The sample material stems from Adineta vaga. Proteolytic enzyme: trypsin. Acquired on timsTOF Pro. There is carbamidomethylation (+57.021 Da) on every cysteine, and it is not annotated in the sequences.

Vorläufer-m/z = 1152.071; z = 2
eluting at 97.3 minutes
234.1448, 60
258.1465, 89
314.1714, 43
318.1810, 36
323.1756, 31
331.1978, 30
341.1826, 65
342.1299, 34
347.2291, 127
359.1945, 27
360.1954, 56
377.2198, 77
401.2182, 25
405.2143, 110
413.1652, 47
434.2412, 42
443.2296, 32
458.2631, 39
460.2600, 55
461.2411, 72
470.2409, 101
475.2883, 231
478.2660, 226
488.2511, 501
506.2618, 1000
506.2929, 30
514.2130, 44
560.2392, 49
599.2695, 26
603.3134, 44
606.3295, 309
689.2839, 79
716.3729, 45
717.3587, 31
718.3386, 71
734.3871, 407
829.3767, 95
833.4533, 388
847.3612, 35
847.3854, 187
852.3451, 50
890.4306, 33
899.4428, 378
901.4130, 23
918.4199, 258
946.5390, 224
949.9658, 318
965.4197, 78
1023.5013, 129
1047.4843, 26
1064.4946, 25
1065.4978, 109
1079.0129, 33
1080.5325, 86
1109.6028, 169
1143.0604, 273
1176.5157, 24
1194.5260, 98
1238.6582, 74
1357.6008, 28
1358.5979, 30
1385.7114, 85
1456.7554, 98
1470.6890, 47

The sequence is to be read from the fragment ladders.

Precursor m/z 1152.071, charge 2+, neutral mass 2302.127 Da.

y ladder from the C-terminus, baseline water + proton = 19.018:
y ion 606.3295: +587.3117 = a stretch of undetermined residues
y ion 734.3871: +128.0576 = Q
y ion 833.4533: +99.0662 = V
y ion 946.5390: +113.0857 = L/I
y ion 1109.6028: +163.0638 = Y
y ion 1238.6582: +129.0554 = E
y ion 1385.7114: +147.0532 = F
y ion 1456.7554: +71.0440 = A
From the end of the y ladder to the whole peptide (MH+): 846.38 = a stretch of undetermined residues

Reading from the N-terminal end, the b series starts at a proton (1.007):
b ion 258.1465: +257.1392 = perhaps E + K, or R + T (order unknown)
b ion 405.2143: +147.0678 = F
b ion 506.2618: +101.0475 = T
b ion 603.3134: +97.0516 = P
b ion 718.3386: +115.0252 = D
b ion 847.3854: +129.0468 = E
b ion 918.4199: +71.0345 = A
b ion 1065.4978: +147.0779 = F
b ion 1194.5260: +129.0282 = E
b ion 1357.6008: +163.0748 = Y
b ion 1470.6890: +113.0882 = L/I

These singly charged ions give only part of the sequence: {257.1392}FTPDEAFEYLVQ{587.3117}. Any L could be I.

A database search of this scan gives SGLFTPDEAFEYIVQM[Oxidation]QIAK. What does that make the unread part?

257.1392 Da is SGL, whose residues add up to 257.138.
587.3117 Da is M[Oxidation]QIAK, whose residues add up to 587.310.
Calculated mass 2302.119 Da; observed 2302.127 Da.

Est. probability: 0.95
Matched peaks: 258.15 (b3), 318.18 (int GLF), 342.13 (int PDE), 377.22 (a4), 405.21 (b4), 413.17 (int PDEA), 478.27 (a5), 488.25 (b5-H2O), 506.26 (b5), 560.24 (int PDEAF), 603.31 (b6), 606.33 (y5), 689.28 (int PDEAFE), 717.36 (y6-NH3), 718.34 (b7), 734.39 (y6), 829.38 (b8-H2O), 833.45 (y7), 847.39 (b8), 890.43 (y15-H2O++), 899.44 (y15++), 918.42 (b9), 946.54 (y8), 949.97 (y16++), 1023.50 (y17++), 1047.48 (b10-H2O), 1065.50 (b10), 1109.60 (y9), 1143.06 (parent-H2O++), 1176.52 (b11-H2O), 1194.53 (b11), 1238.66 (y10), 1357.60 (b12), 1358.60 (b12 isotope), 1385.71 (y11), 1456.76 (y12), 1470.69 (b13)